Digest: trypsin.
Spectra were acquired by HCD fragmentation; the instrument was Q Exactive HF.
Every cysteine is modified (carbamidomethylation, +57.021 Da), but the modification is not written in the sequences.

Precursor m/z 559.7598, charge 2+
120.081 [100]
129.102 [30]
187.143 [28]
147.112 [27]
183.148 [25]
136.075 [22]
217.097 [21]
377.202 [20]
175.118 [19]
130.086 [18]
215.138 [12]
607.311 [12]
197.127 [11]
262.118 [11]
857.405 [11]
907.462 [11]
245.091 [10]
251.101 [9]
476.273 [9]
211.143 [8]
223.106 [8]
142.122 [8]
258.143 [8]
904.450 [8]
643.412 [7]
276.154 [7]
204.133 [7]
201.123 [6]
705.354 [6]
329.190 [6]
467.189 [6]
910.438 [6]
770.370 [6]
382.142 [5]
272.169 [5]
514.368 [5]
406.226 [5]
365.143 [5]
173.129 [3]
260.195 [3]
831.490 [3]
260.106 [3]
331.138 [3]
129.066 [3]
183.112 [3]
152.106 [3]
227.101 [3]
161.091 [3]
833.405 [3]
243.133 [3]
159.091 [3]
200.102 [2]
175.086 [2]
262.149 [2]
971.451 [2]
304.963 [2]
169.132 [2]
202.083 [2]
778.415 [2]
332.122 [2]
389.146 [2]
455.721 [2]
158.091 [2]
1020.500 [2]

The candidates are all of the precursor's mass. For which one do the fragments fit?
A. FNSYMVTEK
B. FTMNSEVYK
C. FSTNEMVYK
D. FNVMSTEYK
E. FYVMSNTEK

FNSYMVTEK, listed as A.

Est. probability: 99%
What each peak is: {"120.08": "imm F", "129.10": "y1-H2O+", "130.09": "y1-NH3+", "136.08": "imm Y", "147.11": "y1+", "173.13": "int VT-CO", "183.11": "int VT-H2O", "201.12": "int VT", "202.08": "int NS", "223.11": "int SY-CO", "245.09": "b2-NH3+", "251.10": "int SY", "258.14": "y2-H2O+", "262.12": "b2+", "276.15": "y2+", "331.14": "b3-H2O+", "332.12": "b3-NH3+", "365.14": "int NSY", "377.20": "y3+", "382.14": "int SYM", "476.27": "y4+", "607.31": "y5+", "770.37": "y6+", "857.41": "y7+", "971.45": "y8+"}